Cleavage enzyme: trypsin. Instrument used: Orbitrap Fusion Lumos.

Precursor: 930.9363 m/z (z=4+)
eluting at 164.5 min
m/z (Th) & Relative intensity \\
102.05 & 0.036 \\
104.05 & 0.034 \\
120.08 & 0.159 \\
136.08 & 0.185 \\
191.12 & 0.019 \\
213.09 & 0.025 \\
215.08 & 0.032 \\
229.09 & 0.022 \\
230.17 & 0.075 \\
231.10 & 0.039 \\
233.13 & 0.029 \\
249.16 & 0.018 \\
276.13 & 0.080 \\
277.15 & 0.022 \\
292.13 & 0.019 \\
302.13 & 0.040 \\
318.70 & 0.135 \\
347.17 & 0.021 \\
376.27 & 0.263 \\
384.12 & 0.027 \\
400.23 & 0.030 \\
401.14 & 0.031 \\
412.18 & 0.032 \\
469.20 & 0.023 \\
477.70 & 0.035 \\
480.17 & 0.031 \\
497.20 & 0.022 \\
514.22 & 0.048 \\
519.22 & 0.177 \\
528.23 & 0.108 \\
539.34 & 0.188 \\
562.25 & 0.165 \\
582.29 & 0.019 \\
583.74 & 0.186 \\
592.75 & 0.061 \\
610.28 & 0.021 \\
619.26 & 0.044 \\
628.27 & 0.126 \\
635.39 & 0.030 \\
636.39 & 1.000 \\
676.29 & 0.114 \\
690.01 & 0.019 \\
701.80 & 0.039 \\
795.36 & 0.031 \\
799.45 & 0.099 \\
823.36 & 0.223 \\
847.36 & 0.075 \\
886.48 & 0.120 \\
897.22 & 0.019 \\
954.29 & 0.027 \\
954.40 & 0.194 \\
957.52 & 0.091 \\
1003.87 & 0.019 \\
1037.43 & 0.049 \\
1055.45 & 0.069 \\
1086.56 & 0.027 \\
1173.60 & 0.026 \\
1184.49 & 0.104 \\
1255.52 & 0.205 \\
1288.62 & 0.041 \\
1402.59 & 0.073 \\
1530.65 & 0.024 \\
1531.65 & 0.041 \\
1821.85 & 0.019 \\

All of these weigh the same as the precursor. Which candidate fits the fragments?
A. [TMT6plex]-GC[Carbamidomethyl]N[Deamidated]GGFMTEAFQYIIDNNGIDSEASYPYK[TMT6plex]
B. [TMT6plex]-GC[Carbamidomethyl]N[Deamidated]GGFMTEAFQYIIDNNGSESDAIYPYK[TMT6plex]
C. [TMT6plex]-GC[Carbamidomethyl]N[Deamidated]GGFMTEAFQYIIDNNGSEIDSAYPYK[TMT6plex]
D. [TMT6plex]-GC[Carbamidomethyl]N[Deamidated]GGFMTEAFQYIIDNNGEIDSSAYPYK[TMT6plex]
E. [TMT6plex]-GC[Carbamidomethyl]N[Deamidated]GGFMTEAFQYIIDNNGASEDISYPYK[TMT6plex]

Choice A, [TMT6plex]-GC[Carbamidomethyl]N[Deamidated]GGFMTEAFQYIIDNNGIDSEASYPYK[TMT6plex]. How many b and y ions match? 21 for A, 16 for B, 17 for C, 17 for D and 17 for E.

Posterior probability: 98%
Identified fragments: {"imm(E)": 102.05, "imm(M)": 104.05, "imm(F)": 120.08, "imm(Y)": 136.08, "internal-TE-H2O": 213.09, "internal-NN": 229.09, "whole tag": 230.17, "internal-TE": 231.10, "internal-YI-CO": 249.16, "internal-FQ": 276.13, "internal-YI": 277.15, "internal-QY": 292.13, "internal-TEA": 302.13, "y_3^2": 318.70, "internal-AFQ": 347.17, "y_1": 376.27, "y_4^2": 400.23, "internal-DNNG": 401.14, "y_2": 539.34, "b_3": 562.25, "b_4": 619.26, "y_3": 636.39, "b_5": 676.29, "a_6": 795.36, "y_4": 799.45, "b_6": 823.36, "y_5": 886.48, "b_7": 954.40, "y_6": 957.52, "b_8-H2O": 1037.43, "b_8": 1055.45, "y_7": 1086.56, "y_8": 1173.60, "b_9": 1184.49, "b_10": 1255.52, "y_9": 1288.62, "b_11": 1402.59, "b_12": 1530.65, "b_12+i": 1531.65}